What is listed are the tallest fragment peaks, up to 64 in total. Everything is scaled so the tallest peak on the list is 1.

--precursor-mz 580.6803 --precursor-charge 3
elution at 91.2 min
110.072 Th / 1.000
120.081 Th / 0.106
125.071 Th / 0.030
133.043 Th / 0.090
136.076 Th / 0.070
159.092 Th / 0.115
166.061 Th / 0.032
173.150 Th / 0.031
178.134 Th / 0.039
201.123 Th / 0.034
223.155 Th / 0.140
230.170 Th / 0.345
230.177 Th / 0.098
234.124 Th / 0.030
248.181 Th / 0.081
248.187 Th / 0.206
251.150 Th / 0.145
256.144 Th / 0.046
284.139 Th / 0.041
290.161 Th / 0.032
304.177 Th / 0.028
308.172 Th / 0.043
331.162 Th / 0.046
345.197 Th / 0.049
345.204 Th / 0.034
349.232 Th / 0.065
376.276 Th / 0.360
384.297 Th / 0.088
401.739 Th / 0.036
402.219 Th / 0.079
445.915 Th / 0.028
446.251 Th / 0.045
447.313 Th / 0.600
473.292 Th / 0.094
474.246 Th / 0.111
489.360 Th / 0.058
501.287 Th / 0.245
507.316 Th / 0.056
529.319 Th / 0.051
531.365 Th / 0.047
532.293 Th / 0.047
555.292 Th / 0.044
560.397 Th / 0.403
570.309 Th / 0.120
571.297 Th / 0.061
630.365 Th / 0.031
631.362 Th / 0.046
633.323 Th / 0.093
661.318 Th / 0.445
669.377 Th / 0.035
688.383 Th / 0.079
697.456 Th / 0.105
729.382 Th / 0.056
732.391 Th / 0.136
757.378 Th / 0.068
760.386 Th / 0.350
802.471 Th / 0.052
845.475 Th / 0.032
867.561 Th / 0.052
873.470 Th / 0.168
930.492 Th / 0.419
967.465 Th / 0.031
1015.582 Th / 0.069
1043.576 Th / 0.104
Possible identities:
1) [TMT6plex]-DGVC[Carbamidomethyl]VLGLHLAK[TMT6plex] [secure]
Modified residues: a TMT 6/10/11-plex tag on the N-terminus, carbamidomethylation on C4 and a TMT 6/10/11-plex tag on K12 | Protein match: Nucleoporin NUP188 (NUP188, Q5SRE5) | Position in protein: 1280-1291 | Protein's organism: Homo sapiens
Peak labels: y1 (376.276), y2 (447.313), y3 (560.397), y4 (697.456), y4++ (349.232), y6 (867.561), b1 (345.197), b2 (402.219), b3 (501.287), b4 (661.318), b5 (760.386), b6 (873.470), b7 (930.492), b8 (1043.576), a3 (473.292), a4 (633.323), a5 (732.391), a6 (845.475), a8 (1015.582), internal-LH-CO (223.155), internal-LH (251.150), internal-GLH (308.172), imm H (110.072), imm C(cam) (133.043), cleaved tag (230.170)

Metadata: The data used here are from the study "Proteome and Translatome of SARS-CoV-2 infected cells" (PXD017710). The specimen is from Homo sapiens. Experimental condition: run type: fraction series; material: cells; fraction: 6. The proteins had been digested by trypsin. Note that the data were acquired on Q Exactive HF with HCD fragmentation.